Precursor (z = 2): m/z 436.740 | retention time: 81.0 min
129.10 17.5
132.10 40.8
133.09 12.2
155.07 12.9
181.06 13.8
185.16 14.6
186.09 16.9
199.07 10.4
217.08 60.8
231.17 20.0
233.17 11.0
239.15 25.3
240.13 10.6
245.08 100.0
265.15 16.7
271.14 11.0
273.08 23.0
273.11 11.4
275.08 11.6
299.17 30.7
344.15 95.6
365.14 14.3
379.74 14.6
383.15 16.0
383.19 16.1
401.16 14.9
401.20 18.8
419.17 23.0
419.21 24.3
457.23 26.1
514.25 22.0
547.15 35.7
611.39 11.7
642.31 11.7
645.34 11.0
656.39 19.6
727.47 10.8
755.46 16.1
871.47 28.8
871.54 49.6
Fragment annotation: 132.10 -> y1; 217.08 -> a2; 231.17 -> y2; 245.08 -> b2; 299.17 -> int IGQ; 344.15 -> b3; 457.23 -> b4; 514.25 -> b5; 642.31 -> b6
Rank 1: DEVIGQVL 0.98
Elemental formula: C38H65N9O14
Monoisotopic mass: 871.4651 Da
Protein's organism: Homo sapiens
Neutral mass: 871.465 Da
Stretches of unproven order: D1-E2

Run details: Derived from Homo sapiens. The sample: material: primary tumor tissue (large intestine); clinical group: colorectal adenocarcinoma; extract: HLA class I peptides (W6/32 immunoprecipitation). Digestion enzyme: none used. Measured on Orbitrap Ascend.